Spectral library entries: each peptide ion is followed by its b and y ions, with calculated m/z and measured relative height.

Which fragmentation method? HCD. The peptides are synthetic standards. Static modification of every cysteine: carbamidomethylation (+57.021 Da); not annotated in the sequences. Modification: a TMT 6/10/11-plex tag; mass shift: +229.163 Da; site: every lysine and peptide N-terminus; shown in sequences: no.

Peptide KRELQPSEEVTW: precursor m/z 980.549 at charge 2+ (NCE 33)
205.097;9.0 = y1
306.145;18.0 = y2
587.428;4.0 = b1
605.887;3.0 = b6^2+
649.403;6.0 = b7^2+
713.925;26.0 = b8^2+
743.529;2.0 = b2
778.446;100.0 = b9^2+
827.980;49.0 = b10^2+
847.383;4.0 = y7
872.572;3.0 = b3
878.504;33.0 = b11^2+
985.656;4.0 = b4
1113.714;11.0 = b5
1426.842;2.0 = b8
1555.884;4.0 = b9
1654.953;1.0 = b10

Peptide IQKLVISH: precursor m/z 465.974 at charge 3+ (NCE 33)
156.077;85.0 = y1
243.109;41.0 = y2
343.254;5.0 = b1
356.193;5.0 = y3
414.789;28.0 = b3^2+
471.331;53.0 = b4^2+
520.865;100.0 = b5^2+
577.407;49.0 = b6^2+
620.923;38.0 = b7^2+

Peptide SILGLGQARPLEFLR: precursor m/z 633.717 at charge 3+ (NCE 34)
175.119;100.0 = y1
288.203;6.0 = y2
317.202;24.0 = b1
387.729;9.0 = y6^2+
430.286;23.0 = b2
435.271;38.0 = y3
501.298;3.0 = y8^2+
543.370;19.0 = b3
563.351;35.0 = b9^2+
565.327;4.0 = y9^2+
593.838;5.0 = y10^2+
600.392;52.0 = b4
668.419;6.0 = b11^2+
677.398;4.0 = y5
678.891;14.0 = y12^2+
713.476;27.0 = b5
732.940;57.0 = b12^2+
735.433;6.0 = y13^2+
770.497;15.0 = b6
774.451;60.0 = y6
791.975;7.0 = y14^2+
806.475;30.0 = b13^2+
863.017;24.0 = b14^2+
898.556;4.0 = b7
969.593;5.0 = b8

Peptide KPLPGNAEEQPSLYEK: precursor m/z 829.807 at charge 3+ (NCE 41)
294.218;20.0 = b1^2+
342.744;11.0 = b2^2+
376.276;67.0 = y1
399.286;53.0 = b3^2+
447.812;2.0 = b4^2+
476.323;25.0 = b5^2+
483.279;1.0 = y6^2+
505.318;54.0 = y2
533.345;100.0 = b6^2+
568.863;41.0 = b7^2+
587.428;98.0 = b1
633.385;50.0 = b8^2+
668.382;62.0 = y3
684.481;9.0 = b2
697.906;24.0 = b9^2+
761.935;8.0 = b10^2+
781.466;24.0 = y4
797.565;36.0 = b3
868.498;28.0 = y5
951.639;4.0 = b5
965.551;53.0 = y6
1065.682;11.0 = b6
1093.609;4.0 = y7
1136.719;4.0 = b7
1222.652;3.0 = y8
1265.762;5.0 = b8
1394.804;3.0 = b9
1522.863;1.0 = b10

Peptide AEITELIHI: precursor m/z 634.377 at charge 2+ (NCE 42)
269.161;67.0 = y2
301.207;11.0 = b1
382.245;2.0 = y3
430.250;36.0 = b2
543.334;25.0 = b3
644.382;25.0 = b4
773.424;100.0 = b5
886.508;37.0 = b6
999.592;5.0 = b7

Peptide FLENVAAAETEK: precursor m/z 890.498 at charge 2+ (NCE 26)
376.276;49.0 = y1
377.239;48.0 = b1
490.323;43.0 = b2
505.318;15.0 = y2
606.366;44.0 = y3
619.365;53.0 = b3
733.408;41.0 = b4
735.409;30.0 = y4
806.446;53.0 = y5
832.477;75.0 = b5
877.483;54.0 = y6
903.514;52.0 = b6
948.520;100.0 = y7
974.551;40.0 = b7
1045.588;27.0 = b8
1047.588;23.0 = y8
1161.631;46.0 = y9
1174.631;31.0 = b9
1275.678;7.0 = b10
1290.674;31.0 = y10
1403.758;34.0 = y11
1404.721;33.0 = b11

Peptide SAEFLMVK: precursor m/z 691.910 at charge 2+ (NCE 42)
317.202;64.0 = b1
360.238;28.0 = y4^2+
376.276;100.0 = y1
388.239;41.0 = b2
475.344;44.0 = y2
517.282;92.0 = b3
606.385;33.0 = y3
664.350;76.0 = b4
719.469;15.0 = y4
777.434;60.0 = b5
866.537;11.0 = y5
908.475;31.0 = b6
995.580;5.0 = y6
1007.543;9.0 = b7
1066.617;4.0 = y7

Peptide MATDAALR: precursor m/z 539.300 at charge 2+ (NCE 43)
175.119;100.0 = y1
288.203;6.0 = y2
359.240;4.0 = y3
361.211;18.0 = b1
430.277;56.0 = y4
432.248;11.0 = b2
533.295;5.0 = b3
545.304;3.0 = y5
646.352;2.0 = y6
648.322;50.0 = b4
717.389;7.0 = y7
719.360;28.0 = b5
790.397;15.0 = b6

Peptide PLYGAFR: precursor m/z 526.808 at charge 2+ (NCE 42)
175.119;100.0 = y1
322.187;8.0 = y2
327.223;4.0 = b1
393.224;7.0 = y3
440.307;52.0 = b2
450.246;19.0 = y4
603.370;31.0 = b3
613.309;22.0 = y5
660.392;78.0 = b4
726.393;16.0 = y6
731.429;44.0 = b5

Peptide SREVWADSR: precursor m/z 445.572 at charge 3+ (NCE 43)
175.119;17.0 = y1
237.155;11.0 = b2^2+
262.151;100.0 = y2
301.677;10.0 = b3^2+
317.202;4.0 = b1
351.211;4.0 = b4^2+
377.178;4.0 = y3
444.250;7.0 = b5^2+
448.215;9.0 = y4
479.769;5.0 = b6^2+
537.282;13.0 = b7^2+
580.799;1.0 = b8^2+
634.294;8.0 = y5
701.414;1.0 = b4
733.363;2.0 = y6
862.405;1.0 = y7

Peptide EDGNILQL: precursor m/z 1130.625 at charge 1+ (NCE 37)
359.213;17.0 = b1
474.240;36.0 = b2
531.261;12.0 = b3
645.304;100.0 = b4
758.388;35.0 = b5
871.472;20.0 = b6
999.531;6.0 = b7

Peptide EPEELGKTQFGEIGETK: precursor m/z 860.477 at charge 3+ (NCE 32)
359.213;100.0 = b1
376.276;15.0 = y1
477.323;21.0 = y2
585.308;10.0 = b3
606.366;5.0 = y3
621.361;17.0 = b7^2+
663.387;40.0 = y4
671.885;15.0 = b8^2+
714.351;13.0 = b4
735.914;32.0 = b9^2+
776.472;18.0 = y5
809.448;28.0 = b10^2+
827.435;8.0 = b5
837.959;11.0 = b11^2+
848.488;6.0 = y11^2+
876.998;16.0 = y12^2+
902.480;38.0 = b12^2+
905.514;6.0 = y6
933.540;14.0 = y13^2+
959.022;21.0 = b13^2+
962.536;20.0 = y7
987.533;4.0 = b14^2+
998.062;10.0 = y14^2+
1052.054;9.0 = b15^2+
1102.578;5.0 = b16^2+
1109.604;13.0 = y8
1111.109;64.0 = y16^2+
1237.663;3.0 = y9
1338.710;5.0 = y10

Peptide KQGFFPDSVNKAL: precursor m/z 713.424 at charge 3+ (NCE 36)
203.139;1.0 = y2
294.218;8.0 = b1^2+
358.247;14.0 = b2^2+
386.758;30.0 = b3^2+
387.258;6.0 = y5^2+
460.292;100.0 = b4^2+
533.826;98.0 = b5^2+
536.814;13.0 = y8^2+
560.397;17.0 = y3
582.352;4.0 = b6^2+
587.428;11.0 = b1
610.348;2.0 = y9^2+
639.866;91.0 = b7^2+
674.440;42.0 = y4
683.382;31.0 = b8^2+
683.882;17.0 = y10^2+
715.487;6.0 = b2
732.916;11.0 = b9^2+
772.508;6.0 = b3
773.508;12.0 = y5
789.938;12.0 = b10^2+
860.540;42.0 = y6
919.577;22.0 = b4
975.567;17.0 = y7
1066.645;22.0 = b5
1072.620;59.0 = y8
1219.688;8.0 = y9
1278.725;5.0 = b7
1423.778;3.0 = y11